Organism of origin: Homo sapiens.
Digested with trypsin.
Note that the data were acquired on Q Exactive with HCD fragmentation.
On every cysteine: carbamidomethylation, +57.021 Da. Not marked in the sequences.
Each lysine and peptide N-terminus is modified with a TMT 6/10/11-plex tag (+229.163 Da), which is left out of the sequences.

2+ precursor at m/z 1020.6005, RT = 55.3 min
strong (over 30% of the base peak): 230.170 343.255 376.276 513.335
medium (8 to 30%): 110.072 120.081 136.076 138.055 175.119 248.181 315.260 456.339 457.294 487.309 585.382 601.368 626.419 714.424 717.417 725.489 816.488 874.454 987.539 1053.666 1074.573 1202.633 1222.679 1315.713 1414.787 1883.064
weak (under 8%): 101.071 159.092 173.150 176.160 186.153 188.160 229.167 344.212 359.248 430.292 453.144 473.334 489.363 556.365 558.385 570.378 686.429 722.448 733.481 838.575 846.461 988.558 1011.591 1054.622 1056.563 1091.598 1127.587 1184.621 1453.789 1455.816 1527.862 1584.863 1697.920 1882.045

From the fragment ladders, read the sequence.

The precursor is at m/z 1020.6005, its charge is 2+, and its neutral mass is 2039.186 Da.

The y ladder begins at 19.018 (water plus a proton) and is read from the C-terminus:
y1 376.276: +357.258 = K(+229.16)
y2 513.335: +137.059 = H
y3 626.419: +113.084 = L/I
y4 725.489: +99.070 = V
y5 838.575: +113.086 = L/I
y7 1053.666: +215.091 = a mass that would fit N + T, or Q + S
y ion 1455.816: +402.150 = unidentified residues
y ion 1584.863: +129.047 = E
MH+ exceeds the last y ion by 455.33, corresponding to maybe L/I + L/I, after taking off the terminal +229.16

b ladder as read from the N-terminus, with a proton (1.007) as the base:
b1 343.255: +342.248 = L/I with the terminal +229.16
b2 456.339: +113.084 = L/I
b3 585.382: +129.043 = E
b4 714.424: +129.042 = E
b5 874.454: +160.030 = C(+57.02)
b6 987.539: +113.085 = L/I
b7 1074.573: +87.034 = S
b8 1202.633: +128.060 = Q
b9 1315.713: +113.080 = L/I
b10 1414.787: +99.074 = V
b11 1527.862: +113.075 = L/I
From the final b ion to the whole peptide (MH+ minus water): 494.32 = a mass that would fit H + K(+229.16)

So the match is LIEECISQIVLHK, and its mass works out to 2039.185 Da. Caveat: nothing in these steps tells L from I.

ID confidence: 99%
Ion assignments:
ion	m/z
Q immonium	101.071
H immonium	110.072
intact tag	230.170
a1+	315.260
b1+	343.255
y1-NH3+	359.248
y1+	376.276
b2+	456.339
y2+	513.335
b3+	585.382
y3+	626.419
a4+	686.429
b4+	714.424
y4+	725.489
y5+	838.575
a5+	846.461
b5+	874.454
b6+	987.539
prec-H2O++	1011.591
y7+	1053.666
b7-H2O+	1056.563
b7+	1074.573
b8-H2O+	1184.621
b8+	1202.633
b9+	1315.713
b10+	1414.787
y10+	1455.816
b11+	1527.862
y11+	1584.863